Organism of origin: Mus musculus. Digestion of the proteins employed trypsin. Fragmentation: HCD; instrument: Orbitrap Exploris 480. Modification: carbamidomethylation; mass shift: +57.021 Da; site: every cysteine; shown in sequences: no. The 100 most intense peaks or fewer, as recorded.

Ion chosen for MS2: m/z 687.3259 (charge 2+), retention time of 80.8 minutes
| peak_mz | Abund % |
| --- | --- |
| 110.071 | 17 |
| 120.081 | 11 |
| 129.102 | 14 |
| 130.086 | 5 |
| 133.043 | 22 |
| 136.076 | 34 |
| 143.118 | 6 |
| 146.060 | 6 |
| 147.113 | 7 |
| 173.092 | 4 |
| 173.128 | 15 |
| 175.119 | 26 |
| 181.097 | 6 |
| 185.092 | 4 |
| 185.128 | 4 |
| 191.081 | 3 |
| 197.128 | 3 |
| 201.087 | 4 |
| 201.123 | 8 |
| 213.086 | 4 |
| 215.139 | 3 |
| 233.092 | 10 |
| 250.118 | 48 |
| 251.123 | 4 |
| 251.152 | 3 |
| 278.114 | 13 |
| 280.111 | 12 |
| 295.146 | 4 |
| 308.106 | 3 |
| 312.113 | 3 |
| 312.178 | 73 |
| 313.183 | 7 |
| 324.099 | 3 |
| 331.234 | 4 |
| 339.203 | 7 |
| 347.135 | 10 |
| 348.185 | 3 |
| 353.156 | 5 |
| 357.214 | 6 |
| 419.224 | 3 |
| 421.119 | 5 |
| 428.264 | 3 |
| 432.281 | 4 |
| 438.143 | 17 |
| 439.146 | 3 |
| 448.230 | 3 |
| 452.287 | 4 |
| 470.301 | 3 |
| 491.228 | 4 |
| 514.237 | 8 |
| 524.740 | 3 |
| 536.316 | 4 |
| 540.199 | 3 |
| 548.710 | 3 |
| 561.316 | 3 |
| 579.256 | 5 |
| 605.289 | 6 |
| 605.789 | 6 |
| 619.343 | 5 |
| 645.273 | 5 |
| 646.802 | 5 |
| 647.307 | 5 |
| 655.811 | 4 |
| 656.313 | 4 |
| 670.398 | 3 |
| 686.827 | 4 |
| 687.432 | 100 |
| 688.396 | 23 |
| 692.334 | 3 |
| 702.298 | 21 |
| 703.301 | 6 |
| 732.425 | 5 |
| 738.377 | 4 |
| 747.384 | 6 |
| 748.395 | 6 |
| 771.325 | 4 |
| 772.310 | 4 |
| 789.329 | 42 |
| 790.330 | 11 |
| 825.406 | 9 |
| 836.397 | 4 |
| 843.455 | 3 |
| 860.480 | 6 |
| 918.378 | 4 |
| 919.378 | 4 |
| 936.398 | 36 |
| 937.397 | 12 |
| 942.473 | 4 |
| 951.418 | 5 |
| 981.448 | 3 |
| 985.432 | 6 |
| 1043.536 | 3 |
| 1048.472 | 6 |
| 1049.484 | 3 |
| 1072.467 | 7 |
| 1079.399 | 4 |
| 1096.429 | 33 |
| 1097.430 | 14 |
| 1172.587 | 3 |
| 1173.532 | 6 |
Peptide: SLTSCSSDFTLR [90%]
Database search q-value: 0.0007 | Protein: LIM domain only 7 (Lmo7, A0AAQ4VMW3) | Precursor neutral mass: 1372.637 Da | Residues whose order the peaks leave open: S1-L2, S7-D8, F9-L11
Peak assignments:
  120.081 imm(F)
  133.043 imm(C(cam))
  173.128 a2
  175.119 y1
  201.123 b2
  536.316 y4
  738.377 y6
  825.406 y7
  985.432 y8
  1072.467 y9
  1173.532 y10